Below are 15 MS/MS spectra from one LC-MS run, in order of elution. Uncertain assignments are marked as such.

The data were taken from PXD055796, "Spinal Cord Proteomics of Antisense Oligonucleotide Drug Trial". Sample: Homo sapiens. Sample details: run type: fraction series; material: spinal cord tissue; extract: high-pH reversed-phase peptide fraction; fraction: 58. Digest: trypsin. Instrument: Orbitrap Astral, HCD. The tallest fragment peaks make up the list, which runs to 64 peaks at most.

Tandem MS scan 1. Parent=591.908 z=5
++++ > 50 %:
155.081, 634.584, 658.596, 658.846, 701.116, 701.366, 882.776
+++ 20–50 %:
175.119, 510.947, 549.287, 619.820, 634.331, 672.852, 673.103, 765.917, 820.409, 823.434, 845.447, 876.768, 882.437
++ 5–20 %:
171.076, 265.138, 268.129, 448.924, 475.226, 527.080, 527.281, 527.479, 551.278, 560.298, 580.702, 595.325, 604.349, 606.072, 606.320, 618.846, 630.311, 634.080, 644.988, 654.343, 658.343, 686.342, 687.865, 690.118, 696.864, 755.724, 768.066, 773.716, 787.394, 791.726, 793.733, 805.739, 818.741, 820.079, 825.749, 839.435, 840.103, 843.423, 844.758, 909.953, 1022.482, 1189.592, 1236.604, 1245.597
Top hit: no confident match

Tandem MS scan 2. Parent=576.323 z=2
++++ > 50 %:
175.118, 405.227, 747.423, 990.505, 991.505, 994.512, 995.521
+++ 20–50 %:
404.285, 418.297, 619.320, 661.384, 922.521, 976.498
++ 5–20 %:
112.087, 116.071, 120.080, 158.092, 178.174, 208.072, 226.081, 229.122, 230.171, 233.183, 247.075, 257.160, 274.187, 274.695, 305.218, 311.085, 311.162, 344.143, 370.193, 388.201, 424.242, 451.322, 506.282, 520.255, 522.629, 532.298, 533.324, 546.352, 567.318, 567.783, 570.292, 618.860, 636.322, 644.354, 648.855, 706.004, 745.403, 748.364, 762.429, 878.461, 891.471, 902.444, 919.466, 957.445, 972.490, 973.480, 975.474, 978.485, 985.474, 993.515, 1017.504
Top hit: [TMTpro]-VEVDMVR, highly likely, 90%
Ions assigned: Imm-R-NH3 at 112.09; y1-NH3 at 158.09; y1 at 175.12; y2-NH3 at 257.16; y2 at 274.19; EVD internal at 344.14; y3-NH3 at 388.20; b1 at 404.29; y3 at 405.23; y4 at 520.26; b2 at 533.32; p-H2O^2+ at 567.32; y5 at 619.32; b4 at 747.42; y6 at 748.36; b5 at 878.46

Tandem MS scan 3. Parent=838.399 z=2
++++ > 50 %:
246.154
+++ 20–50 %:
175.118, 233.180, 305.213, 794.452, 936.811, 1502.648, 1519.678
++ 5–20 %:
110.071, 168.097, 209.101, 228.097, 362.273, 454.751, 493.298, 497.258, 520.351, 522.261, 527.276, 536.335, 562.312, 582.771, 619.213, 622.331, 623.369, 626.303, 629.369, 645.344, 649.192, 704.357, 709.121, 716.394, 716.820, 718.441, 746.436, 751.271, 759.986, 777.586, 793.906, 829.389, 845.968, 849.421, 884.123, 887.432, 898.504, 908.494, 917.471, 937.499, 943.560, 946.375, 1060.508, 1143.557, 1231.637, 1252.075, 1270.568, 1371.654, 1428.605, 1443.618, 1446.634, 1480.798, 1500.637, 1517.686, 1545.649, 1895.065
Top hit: unidentified

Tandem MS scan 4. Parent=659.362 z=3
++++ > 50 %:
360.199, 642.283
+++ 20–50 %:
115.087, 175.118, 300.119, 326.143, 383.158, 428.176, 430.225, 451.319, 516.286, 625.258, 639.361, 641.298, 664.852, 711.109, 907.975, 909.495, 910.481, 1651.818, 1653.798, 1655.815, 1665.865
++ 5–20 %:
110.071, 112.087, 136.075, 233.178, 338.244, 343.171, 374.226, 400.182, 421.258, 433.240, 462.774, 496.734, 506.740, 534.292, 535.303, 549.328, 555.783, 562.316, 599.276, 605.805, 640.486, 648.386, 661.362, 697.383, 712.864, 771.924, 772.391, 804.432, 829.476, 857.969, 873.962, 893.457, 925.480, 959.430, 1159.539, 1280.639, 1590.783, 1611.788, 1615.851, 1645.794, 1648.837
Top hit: no confident match

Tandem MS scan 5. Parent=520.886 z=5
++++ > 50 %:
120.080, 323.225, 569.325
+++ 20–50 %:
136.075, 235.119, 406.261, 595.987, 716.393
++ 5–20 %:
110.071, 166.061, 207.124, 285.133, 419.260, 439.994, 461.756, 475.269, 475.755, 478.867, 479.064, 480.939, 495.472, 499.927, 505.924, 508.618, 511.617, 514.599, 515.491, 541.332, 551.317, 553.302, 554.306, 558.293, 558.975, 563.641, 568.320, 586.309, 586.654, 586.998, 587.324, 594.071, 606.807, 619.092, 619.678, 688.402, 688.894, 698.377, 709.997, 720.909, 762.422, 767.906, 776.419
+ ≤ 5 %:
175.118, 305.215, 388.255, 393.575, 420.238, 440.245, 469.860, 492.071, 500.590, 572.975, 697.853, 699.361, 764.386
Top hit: unknown

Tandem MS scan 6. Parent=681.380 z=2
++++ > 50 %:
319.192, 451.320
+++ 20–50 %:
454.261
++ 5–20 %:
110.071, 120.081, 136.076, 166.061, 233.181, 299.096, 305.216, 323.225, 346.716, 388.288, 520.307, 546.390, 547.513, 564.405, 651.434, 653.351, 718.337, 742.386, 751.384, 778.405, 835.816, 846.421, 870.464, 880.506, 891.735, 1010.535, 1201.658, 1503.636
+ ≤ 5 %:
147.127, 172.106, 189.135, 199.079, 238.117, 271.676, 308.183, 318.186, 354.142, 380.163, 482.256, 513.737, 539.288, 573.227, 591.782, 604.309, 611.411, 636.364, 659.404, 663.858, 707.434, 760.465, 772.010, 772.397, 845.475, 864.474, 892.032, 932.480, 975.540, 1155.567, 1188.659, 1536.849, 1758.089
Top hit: no confident match

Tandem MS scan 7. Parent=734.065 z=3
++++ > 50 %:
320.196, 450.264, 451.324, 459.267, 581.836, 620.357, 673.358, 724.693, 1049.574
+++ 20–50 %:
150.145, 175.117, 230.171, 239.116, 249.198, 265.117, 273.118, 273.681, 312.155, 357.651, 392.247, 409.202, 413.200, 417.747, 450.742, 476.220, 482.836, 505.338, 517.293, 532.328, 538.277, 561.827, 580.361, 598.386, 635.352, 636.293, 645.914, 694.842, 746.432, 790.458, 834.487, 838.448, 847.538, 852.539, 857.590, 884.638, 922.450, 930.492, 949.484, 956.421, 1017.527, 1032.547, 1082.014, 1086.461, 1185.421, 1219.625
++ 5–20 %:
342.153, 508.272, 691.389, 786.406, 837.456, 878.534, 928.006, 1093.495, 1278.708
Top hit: [TMTpro]-ISDLTTNLAEEEEK[TMTpro], almost certain, 98%
Ions assigned: y1 at 451.32; y2 at 580.36; b3 at 620.36; y3-H2O at 691.39; b5 at 834.49; y4 at 838.45; y5-H2O at 949.48; b7-NH3 at 1032.55; b7 at 1049.57

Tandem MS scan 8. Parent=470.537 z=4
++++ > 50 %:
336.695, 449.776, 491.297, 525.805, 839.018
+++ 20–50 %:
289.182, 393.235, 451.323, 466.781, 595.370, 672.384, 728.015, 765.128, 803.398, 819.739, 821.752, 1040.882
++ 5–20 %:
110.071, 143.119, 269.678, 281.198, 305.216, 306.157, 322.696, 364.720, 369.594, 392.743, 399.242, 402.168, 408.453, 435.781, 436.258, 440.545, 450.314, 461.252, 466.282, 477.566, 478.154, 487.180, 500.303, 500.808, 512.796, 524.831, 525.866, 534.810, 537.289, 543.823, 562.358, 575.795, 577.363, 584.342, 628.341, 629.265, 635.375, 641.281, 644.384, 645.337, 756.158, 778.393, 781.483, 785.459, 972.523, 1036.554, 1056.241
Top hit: [TMTpro]-MVHILTSVVGSK[TMTpro], almost certain, 99%
Ions assigned: Imm-H at 110.07; y2^2+ at 269.68; y3-H2O^2+ at 289.18; tag ion at 305.22; b3^2+ at 336.70; b4^2+ at 393.24; b1 at 436.26; b5^2+ at 449.78; y1 at 451.32; p-NH3^4+ at 466.28; y7^2+ at 491.30; b6^2+ at 500.30; b6^2+ M+1 at 500.81; b7-H2O^2+ at 534.81; b7^2+ at 543.82; y3-H2O at 577.36; b8-H2O^2+ at 584.34; y3 at 595.37; a3 at 644.38; b3 at 672.38; b4 at 785.46

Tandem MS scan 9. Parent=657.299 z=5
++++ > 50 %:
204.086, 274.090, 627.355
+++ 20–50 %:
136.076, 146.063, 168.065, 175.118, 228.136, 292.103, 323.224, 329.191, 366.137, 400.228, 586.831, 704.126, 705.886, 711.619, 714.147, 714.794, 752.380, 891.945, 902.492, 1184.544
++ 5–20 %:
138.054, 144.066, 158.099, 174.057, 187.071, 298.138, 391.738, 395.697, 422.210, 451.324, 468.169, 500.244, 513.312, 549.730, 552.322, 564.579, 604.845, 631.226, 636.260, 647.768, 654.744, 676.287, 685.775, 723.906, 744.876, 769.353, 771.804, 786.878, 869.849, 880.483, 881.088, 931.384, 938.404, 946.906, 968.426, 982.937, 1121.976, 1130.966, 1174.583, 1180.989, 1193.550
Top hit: unassigned

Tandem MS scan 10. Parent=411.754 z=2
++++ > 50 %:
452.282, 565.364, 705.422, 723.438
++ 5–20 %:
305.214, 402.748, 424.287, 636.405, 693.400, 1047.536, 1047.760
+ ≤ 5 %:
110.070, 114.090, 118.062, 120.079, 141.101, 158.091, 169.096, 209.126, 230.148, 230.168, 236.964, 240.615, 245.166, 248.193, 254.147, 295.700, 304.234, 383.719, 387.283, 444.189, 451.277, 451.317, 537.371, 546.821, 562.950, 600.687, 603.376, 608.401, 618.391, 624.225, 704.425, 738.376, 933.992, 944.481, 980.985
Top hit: unidentified

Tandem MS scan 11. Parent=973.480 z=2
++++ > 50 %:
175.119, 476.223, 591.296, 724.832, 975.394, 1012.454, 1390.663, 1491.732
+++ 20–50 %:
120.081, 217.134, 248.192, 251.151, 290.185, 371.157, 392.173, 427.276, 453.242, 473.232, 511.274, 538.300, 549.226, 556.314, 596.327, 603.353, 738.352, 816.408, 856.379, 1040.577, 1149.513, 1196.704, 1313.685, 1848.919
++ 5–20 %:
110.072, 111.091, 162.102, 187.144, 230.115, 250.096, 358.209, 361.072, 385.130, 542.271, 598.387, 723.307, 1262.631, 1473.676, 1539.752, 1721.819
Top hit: no reliable match

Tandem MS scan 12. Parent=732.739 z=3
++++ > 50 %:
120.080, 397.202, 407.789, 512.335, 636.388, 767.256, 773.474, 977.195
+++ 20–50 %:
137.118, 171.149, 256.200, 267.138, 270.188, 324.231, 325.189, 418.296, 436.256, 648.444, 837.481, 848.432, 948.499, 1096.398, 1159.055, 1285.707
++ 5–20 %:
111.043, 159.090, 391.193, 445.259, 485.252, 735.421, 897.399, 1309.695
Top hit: no confident match

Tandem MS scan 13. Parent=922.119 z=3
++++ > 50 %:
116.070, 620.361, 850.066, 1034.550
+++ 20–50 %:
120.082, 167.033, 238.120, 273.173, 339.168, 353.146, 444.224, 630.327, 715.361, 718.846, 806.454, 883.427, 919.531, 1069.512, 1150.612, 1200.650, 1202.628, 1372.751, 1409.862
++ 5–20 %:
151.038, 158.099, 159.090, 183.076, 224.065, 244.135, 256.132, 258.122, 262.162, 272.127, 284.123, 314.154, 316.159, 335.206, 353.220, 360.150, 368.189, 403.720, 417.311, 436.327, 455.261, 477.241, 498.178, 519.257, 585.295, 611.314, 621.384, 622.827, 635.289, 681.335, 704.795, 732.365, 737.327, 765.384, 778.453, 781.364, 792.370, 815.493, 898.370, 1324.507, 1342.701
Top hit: not identified

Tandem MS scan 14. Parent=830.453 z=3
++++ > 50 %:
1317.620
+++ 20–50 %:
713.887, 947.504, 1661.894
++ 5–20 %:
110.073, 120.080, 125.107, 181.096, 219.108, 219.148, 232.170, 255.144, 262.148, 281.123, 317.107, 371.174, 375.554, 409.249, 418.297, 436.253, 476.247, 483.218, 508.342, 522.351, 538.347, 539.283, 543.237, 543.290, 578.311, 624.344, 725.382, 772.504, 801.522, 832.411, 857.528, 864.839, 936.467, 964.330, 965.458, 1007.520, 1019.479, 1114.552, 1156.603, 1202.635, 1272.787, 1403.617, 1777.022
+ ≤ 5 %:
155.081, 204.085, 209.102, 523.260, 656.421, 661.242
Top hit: none found

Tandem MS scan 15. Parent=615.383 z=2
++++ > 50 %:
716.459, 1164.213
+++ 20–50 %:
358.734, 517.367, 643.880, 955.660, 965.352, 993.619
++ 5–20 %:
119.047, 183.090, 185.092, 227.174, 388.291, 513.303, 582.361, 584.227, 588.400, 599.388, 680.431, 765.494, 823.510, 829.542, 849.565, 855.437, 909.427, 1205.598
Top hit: unassigned